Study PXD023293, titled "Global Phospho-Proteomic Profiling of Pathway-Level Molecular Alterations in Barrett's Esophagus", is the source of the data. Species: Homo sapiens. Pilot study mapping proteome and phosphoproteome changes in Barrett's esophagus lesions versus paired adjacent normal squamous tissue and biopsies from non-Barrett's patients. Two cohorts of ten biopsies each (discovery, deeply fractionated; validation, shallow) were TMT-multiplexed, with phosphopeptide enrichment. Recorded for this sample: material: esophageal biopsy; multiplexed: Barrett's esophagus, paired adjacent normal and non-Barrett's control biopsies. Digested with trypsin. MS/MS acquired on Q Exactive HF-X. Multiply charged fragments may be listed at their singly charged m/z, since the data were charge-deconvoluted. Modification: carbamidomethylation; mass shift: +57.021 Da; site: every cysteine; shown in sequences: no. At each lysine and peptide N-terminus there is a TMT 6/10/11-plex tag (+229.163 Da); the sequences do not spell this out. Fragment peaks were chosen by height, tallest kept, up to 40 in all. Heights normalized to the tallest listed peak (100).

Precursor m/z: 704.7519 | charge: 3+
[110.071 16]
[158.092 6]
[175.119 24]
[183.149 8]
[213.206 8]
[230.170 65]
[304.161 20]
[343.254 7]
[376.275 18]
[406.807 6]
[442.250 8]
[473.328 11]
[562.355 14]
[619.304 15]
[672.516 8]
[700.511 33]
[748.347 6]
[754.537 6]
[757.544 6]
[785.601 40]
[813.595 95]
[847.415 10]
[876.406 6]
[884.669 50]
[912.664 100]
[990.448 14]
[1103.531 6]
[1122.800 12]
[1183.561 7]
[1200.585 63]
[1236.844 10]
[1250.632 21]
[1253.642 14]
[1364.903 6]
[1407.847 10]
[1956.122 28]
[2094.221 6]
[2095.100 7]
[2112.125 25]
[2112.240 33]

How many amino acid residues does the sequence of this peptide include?
Peptide length = 14 residues.

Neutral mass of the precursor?
A neutral mass of 2111.234 Da follows from (m/z − 1.00728) × 3.

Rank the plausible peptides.
1. LKLVPLNQESVEER (near certain, 99%)

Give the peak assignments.
mz,ion
158.092,y1-NH3
175.119,y1
230.170,tag ion
304.161,y2
343.254,b1
619.304,y5
672.516,a2
700.511,b2
748.347,y6
785.601,a3
813.595,b3
876.406,y7
884.669,a4
912.664,b4
990.448,y8
1103.531,y9
1122.800,b6
1183.561,y10-NH3
1200.585,y10
1236.844,b7
1364.903,b8
2112.240,p

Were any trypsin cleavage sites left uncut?
The missed-cleavage count is 1, with no cut after K2.

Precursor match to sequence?
We calculate m/z 704.7525, so the error is -0.8 ppm.